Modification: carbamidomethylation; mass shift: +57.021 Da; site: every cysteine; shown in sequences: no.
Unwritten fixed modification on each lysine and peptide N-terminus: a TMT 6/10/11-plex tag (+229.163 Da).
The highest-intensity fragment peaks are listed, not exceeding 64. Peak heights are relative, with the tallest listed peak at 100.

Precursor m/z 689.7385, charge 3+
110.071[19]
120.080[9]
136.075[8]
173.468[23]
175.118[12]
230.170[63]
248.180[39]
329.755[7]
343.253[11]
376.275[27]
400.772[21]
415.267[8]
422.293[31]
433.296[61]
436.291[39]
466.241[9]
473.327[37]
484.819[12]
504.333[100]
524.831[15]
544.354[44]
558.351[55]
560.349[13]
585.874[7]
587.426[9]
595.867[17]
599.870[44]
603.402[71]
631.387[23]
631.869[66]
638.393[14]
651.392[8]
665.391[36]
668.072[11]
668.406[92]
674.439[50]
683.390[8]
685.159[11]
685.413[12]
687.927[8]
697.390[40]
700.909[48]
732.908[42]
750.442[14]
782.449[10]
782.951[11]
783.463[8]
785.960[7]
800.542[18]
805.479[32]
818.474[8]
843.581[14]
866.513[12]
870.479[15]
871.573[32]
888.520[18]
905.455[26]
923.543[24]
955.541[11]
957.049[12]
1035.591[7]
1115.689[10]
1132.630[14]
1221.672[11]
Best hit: KVNAPFM(+15.99)MAVAGK
ID confidence: very high
Competing matches: none in contention
Monoisotopic mass: 2066.1989 Da | Bonds covered: 11 of 12 | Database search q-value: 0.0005 | Source protein: Elongation factor 1-alpha (CTHT_0042620, G0SAK6) | Position in protein: 514-526 | Species: Chaetomium thermophilum
Peak labels: 376.28 y1 +K | 433.30 y2 +G | 504.33 y3 +A | 603.40 y4 +V | 674.44 y5 +A | 805.48 y6 +M | 587.43 b1 +K | 800.54 b3 +VN | 400.77 b3^2+ | 871.57 b4 +A | 436.29 b4^2+ | 484.82 b5^2+ +P | 1115.69 b6 +F | 558.35 b6^2+ | 631.87 b7^2+ +M(+15.99) | 697.39 b8^2+ +M | 732.91 b9^2+ +A | 782.45 b10^2+ +V | 888.52 y7-CH4SO | 1035.59 y8-CH4SO | 1132.63 y9-CH4SO | 843.58 a4 | 668.41 p-CH4SO^3+ | 120.08 imm(F) | 230.17 whole tag | 782.95 b10^2+ isotope

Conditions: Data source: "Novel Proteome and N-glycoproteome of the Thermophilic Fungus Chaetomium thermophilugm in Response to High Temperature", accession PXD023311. The biological source of the sample is Thermochaetoides thermophila. Conditions of this sample: strain: CGMCC 3.17990; material: mycelium; medium: CCM medium; time: 3 days growth; temperature: 30, 50 and 55 °C mixed in one TMT set; fraction: 16. Proteolysis: trypsin. For these measurements the instrument was Q Exactive Plus and fragmentation was done by HCD.